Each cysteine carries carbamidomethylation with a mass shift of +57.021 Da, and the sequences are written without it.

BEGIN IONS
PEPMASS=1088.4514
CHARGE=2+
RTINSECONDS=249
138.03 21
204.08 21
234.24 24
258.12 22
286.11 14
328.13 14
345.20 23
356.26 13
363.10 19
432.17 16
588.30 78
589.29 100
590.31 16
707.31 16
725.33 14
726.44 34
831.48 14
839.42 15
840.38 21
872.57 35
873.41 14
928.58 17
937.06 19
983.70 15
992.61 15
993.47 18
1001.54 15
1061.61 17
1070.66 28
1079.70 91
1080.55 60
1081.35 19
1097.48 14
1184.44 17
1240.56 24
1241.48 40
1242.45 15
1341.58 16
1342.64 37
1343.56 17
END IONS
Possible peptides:
  SSQESGEETGSQEN[+0.9840]HPQESK | weak, 45%
  SSQESGEETGSQ[+0.9840]ENHPQESK | very weak, 30%
  SSQESGEETGSQENHPQ[+0.9840]ESK | very weak, 20%
Source protein: Secretogranin-1 (CHGB, P05060)
Species: Homo sapiens
Peak annotations, assuming the first: 234.24 (y2), 286.11 (b3-NH3), 345.20 (y3-H2O), 363.10 (y3), 432.17 (b4), 588.30 (y5), 707.31 (y6-H2O), 725.33 (y6), 840.38 (y7), 928.58 (y17-H2O++), 992.61 (y18-H2O++ or b10), 1001.54 (y18++), 1079.70 (prec-H2O++), 1097.48 (y9), 1184.44 (y10), 1241.48 (y11), 1242.45 (y11 13C), 1342.64 (y12), 1343.56 (y12 13C)

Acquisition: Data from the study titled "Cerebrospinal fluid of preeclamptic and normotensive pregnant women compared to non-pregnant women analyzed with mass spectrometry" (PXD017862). The sample originates from Homo sapiens. Experimental condition: material: cerebrospinal fluid. The proteins underwent trypsin digestion. Measured on Orbitrap Fusion Lumos (HCD). Low-resolution MS/MS; allow 0.5 m/z on fragment masses.